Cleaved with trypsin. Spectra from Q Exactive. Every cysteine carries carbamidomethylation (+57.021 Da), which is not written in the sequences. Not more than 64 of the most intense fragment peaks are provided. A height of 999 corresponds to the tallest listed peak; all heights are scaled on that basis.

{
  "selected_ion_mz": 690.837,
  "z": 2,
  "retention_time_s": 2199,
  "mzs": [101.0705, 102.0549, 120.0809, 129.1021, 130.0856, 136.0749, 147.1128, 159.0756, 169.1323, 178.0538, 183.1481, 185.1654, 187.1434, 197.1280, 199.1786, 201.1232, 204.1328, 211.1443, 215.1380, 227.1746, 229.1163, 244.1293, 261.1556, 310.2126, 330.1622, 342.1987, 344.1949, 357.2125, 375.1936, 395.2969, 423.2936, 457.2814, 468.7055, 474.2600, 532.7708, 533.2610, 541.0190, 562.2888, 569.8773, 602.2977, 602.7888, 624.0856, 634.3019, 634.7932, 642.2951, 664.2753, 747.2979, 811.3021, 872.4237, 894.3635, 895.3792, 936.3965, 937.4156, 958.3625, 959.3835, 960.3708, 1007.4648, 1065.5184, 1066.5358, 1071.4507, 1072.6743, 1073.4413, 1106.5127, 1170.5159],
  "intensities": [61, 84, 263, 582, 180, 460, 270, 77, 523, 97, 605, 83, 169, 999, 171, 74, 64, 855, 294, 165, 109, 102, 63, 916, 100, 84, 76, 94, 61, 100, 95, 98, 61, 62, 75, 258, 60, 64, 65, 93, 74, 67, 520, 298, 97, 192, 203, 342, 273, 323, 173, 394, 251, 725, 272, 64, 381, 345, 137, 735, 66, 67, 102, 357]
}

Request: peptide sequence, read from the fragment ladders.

Precursor: m/z 690.837; charge: 2+; neutral mass: 1379.659 Da.

Here is the y series, read from the C-terminus and starting from water plus a proton (19.018):
y1 147.1128: +128.0950 = K
y2 261.1556: +114.0428 = N
y3 375.1936: +114.0380 = N
y5 664.2753: +289.0817 = a gap that could be C(+57.02) + E
y6 811.3021: +147.0268 = M(+15.99)
y7 958.3625: +147.0604 = F
y8 1071.4507: +113.0882 = L/I
y9 1170.5159: +99.0652 = V
The whole peptide (MH+) lies 210.15 above the last y ion, matching a gap that could be L/I + P

Reading the b ions from the N-terminus, with a proton (1.007) as the start:
b2 211.1443: +210.1370 = a gap that could be L/I + P
b3 310.2126: +99.0683 = V
b4 423.2936: +113.0810 = L/I

Putting the steps together: <gap 210.1370>VLFM(ox)<gap 289.0817>NNK. This is not a full sequence. L is written for L/I.

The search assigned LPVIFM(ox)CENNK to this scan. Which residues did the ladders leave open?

210.1370 = LP (calculated 210.137)
289.0817 = C(cam)E (calculated 289.073)
Calculated mass 1379.658 Da; observed 1379.659 Da.

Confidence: 99%
Interpreted peaks: 147.1128 (y1+), 261.1556 (y2+), 375.1936 (y3+), 664.2753 (y5+), 811.3021 (y6+), 958.3625 (y7+), 1071.4507 (y8+), 1170.5159 (y9+), 634.3019 (y10++), 211.1443 (b2+), 310.2126 (b3+), 423.2936 (b4+), 129.1021 (y1-H2O+), 130.0856 (y1-NH3+), 244.1293 (y2-NH3+), 1007.4648 (y8-CH4SO+), 183.1481 (a2+), 169.1323 (internal-PV-CO), 197.1280 (internal-PV), 457.2814 (internal-PVIF), 102.0549 (imm(E)), 120.0809 (imm(F))